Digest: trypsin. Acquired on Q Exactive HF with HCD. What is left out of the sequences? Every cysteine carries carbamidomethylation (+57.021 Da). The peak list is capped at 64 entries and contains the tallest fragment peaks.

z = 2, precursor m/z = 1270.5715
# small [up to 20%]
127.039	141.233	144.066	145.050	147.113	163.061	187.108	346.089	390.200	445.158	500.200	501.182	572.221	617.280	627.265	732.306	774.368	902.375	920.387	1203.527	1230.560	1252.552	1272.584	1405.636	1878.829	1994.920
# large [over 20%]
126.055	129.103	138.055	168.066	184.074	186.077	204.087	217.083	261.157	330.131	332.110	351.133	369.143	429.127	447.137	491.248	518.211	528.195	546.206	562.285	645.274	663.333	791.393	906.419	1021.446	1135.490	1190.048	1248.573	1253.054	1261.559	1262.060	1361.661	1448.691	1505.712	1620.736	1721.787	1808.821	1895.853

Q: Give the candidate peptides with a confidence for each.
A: TDDDVVSSTN(+0.98)GSLLNDDQTATENK (99%)

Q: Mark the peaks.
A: 447.137 -> b4; 546.206 -> b5; 1135.490 -> y10; 1620.736 -> y15; 1262.060 -> p-NH3(2+); 491.248 -> y4; 518.211 -> a5; 645.274 -> b6; 1895.853 -> y18; 1248.573 -> y11; 261.157 -> y2; 1505.712 -> y14; 663.333 -> y6; 528.195 -> b5-H2O; 562.285 -> y5; 906.419 -> y8; 1021.446 -> y9; 1261.559 -> p-H2O(2+); 1721.787 -> y16; 791.393 -> y7; 1808.821 -> y17; 429.127 -> b4-H2O; 217.083 -> b2; 330.131 -> int. DDV; 1361.661 -> y12; 332.110 -> b3; 129.103 -> y1-H2O; 1448.691 -> y13; 346.089 -> int. DDD; 445.158 -> int. DDDV; 390.200 -> y3; 732.306 -> b7; 627.265 -> b6-H2O; 187.108 -> int. VS; 774.368 -> y7-NH3; 1230.560 -> y11-H2O; 147.113 -> y1; 1878.829 -> y18-NH3; 902.375 -> b9-H2O; 1994.920 -> y19; 920.387 -> b9; 617.280 -> a6; 1405.636 -> b14

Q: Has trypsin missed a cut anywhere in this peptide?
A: No missed cleavages.

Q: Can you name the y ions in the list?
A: y1, y2, y3, y4, y5, y6, y7, y8, y9, y10, y11, y12, y13, y14, y15, y16, y17, y18 and y19.

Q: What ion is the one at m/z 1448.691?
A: m/z 1448.691 is labelled y13, which refers to the last 13 residues (SLLNDDQTATENK), charge 1+.